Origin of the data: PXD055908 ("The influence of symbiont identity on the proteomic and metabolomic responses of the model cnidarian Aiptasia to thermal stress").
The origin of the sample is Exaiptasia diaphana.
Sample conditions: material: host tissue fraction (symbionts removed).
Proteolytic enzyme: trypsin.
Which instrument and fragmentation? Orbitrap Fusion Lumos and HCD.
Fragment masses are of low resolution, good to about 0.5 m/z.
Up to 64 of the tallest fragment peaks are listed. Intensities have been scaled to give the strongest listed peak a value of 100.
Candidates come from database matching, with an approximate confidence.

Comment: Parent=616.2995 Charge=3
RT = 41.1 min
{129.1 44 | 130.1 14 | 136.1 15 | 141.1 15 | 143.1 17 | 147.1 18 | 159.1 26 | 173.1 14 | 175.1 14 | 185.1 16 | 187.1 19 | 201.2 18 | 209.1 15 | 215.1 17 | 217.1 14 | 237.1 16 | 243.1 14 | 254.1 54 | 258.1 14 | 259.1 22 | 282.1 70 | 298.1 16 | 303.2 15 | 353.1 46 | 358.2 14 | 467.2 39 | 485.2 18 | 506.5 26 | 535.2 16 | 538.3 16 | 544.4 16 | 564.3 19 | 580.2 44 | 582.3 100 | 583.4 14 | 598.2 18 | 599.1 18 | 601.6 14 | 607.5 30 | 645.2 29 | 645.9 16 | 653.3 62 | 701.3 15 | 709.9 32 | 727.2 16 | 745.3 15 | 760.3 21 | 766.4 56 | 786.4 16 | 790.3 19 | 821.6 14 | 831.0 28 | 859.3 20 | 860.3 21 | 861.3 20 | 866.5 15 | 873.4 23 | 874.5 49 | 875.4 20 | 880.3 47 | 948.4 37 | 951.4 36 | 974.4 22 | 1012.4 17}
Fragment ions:
ion	m/z
y13^2	766.4
y15^2	874.5
y1-H2O	129.1
y12^2	709.9
b6 or y11^2	645.2
y14^2	831.0
a2	159.1
b8	873.4
y8	974.4
b7	760.3
y7	859.3
b2	187.1
y1	147.1
y6-H2O	727.2
y9^2	544.4
b3-H2O	298.1
y6	745.3
y2	303.2
y10^2	601.6
Interpretation: VSELESDLDNAQQDRK - 99%
Modified residues: none | Molecular formula: C74H123N23O32 | Precursor error: +3.4 ppm | Intensity explained: 30% | Cleavages seen: 11 of 15 | From protein: Uncharacterized protein (A0A913WWE5) | Species: Exaiptasia diaphana | Measured neutral mass: 1845.877 Da